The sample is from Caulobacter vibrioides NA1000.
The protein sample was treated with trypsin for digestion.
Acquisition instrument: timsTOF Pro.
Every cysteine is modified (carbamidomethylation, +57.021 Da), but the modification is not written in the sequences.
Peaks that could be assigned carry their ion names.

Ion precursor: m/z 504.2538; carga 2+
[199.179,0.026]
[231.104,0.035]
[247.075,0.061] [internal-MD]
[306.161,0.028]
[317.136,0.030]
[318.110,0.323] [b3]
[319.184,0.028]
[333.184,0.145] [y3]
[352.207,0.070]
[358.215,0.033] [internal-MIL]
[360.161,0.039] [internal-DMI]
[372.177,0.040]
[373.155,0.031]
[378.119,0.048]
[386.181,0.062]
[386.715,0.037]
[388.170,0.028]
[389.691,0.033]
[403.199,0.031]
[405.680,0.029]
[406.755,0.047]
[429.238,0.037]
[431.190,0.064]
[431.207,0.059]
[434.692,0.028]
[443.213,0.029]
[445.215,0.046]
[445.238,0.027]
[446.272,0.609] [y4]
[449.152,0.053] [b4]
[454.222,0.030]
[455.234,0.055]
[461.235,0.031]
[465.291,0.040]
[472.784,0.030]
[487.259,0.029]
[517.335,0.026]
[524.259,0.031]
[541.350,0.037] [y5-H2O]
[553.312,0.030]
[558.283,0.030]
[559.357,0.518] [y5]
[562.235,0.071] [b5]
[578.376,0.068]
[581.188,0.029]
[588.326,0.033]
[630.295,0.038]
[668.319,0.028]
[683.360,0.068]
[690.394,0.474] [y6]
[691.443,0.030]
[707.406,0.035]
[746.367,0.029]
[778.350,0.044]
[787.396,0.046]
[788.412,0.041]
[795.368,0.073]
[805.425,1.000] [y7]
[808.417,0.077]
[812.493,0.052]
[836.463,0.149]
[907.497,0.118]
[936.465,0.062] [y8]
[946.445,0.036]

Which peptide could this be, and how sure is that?
  AMDMILTGR, probability 99%

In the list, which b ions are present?
b3, b4 and b5.